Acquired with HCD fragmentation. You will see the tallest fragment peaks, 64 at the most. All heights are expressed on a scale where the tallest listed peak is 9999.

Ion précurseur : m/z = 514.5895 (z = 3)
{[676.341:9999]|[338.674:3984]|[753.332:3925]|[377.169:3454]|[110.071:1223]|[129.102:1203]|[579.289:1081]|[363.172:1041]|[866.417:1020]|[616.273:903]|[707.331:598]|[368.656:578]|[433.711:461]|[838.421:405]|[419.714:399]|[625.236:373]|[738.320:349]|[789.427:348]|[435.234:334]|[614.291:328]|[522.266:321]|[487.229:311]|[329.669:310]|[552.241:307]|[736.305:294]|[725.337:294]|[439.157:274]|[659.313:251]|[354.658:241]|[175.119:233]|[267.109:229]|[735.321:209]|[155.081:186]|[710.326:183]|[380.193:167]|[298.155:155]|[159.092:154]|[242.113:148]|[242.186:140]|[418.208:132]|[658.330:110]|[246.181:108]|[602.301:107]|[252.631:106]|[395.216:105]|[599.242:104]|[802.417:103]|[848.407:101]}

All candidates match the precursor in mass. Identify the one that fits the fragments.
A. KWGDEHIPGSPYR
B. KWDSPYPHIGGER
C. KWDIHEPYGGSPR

A

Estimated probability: 0.99
Fragment annotation: H immonium (110.071), PG internal (155.081), W immonium (159.092), y1 (175.119), PGS internal (242.113), y4-H2O 2+ (252.631), EH internal (267.109), b2-NH3 (298.155), y6-H2O 2+ (329.669), y6 2+ (338.674), b6-NH3 2+ (368.656), b6 2+ (377.169), EHI internal (380.193), y7 2+ (395.216), y3-NH3 (418.208), b7 2+ (433.711), y3 (435.234), GDEH internal (439.157), b4 (487.229), y4 (522.266), y5 (579.289), b5-NH3 (599.242), y11 2+ (614.291), b5 (616.273), y6-H2O (658.330), y6-NH3 (659.313), y6 (676.341), y12 2+ (707.331), a6 (725.337), b6-H2O (735.321), b6-NH3 (736.305), b6 (753.332), y7 (789.427), a7 (838.421), b7-H2O (848.407), b7 (866.417)